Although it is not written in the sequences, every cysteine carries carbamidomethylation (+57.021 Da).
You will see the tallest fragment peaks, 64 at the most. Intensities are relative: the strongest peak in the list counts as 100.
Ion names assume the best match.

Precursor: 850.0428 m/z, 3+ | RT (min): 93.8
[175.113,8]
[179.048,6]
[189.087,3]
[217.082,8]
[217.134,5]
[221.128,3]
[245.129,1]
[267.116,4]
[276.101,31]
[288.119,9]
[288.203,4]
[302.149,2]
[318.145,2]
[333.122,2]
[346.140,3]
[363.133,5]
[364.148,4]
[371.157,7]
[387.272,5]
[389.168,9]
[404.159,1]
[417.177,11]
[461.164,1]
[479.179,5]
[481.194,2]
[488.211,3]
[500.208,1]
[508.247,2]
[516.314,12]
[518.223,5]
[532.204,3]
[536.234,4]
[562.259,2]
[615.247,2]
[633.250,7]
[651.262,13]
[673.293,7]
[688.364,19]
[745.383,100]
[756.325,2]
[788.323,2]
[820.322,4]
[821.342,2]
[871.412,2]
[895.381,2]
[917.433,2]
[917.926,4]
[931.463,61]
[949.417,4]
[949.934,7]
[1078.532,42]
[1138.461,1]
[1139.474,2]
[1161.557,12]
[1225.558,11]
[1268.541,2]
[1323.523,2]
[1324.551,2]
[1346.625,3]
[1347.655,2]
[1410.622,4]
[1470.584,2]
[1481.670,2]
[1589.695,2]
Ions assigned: y2 = 288.203; y3 = 387.272; y4 = 516.314; y6 = 688.364; y7 = 745.383; y8 = 931.463; y9 = 1078.532; y10 = 1225.558; y13 = 1481.670; b3 = 288.119; b4 = 389.168; b5 = 536.234; b6 = 651.262; b8 = 895.381; b11 = 1138.461; b14 = 1470.584; b4-H2O = 371.157; b5-H2O = 518.223; b6-H2O = 633.250; DT-CO internal = 189.087; DT internal = 217.082; PF-CO internal = 217.134; PF internal = 245.129; QM[Oxidation] internal = 276.101; PFG internal = 302.149; GQM[Oxidation] internal = 333.122; DTF-H2O internal = 346.140; DTF internal = 364.148; AGQM[Oxidation] internal = 404.159; DPFG internal = 417.177; DTFD internal = 479.179; PFGDA internal = 488.211; b11 M+1 = 1139.474
Interpretation: TADTFDPFGDAGQM[Oxidation]FWGGDEVLR, 0.99
Monoisotopic mass: 2547.1013 Da; Mass error: +2.1 ppm; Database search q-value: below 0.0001; Organism: Sordaria macrospora

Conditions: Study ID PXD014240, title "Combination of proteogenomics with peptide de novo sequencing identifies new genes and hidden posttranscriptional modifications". The sample was prepared from Sordaria macrospora. Sample conditions: strain: R19027 (wild type); genotype: wild type; genome: PRJNA391581; material: mycelium; time: 7 days; medium: BMM liquid medium; method: trypsin digestion, pH 8. Proteins were digested with trypsin.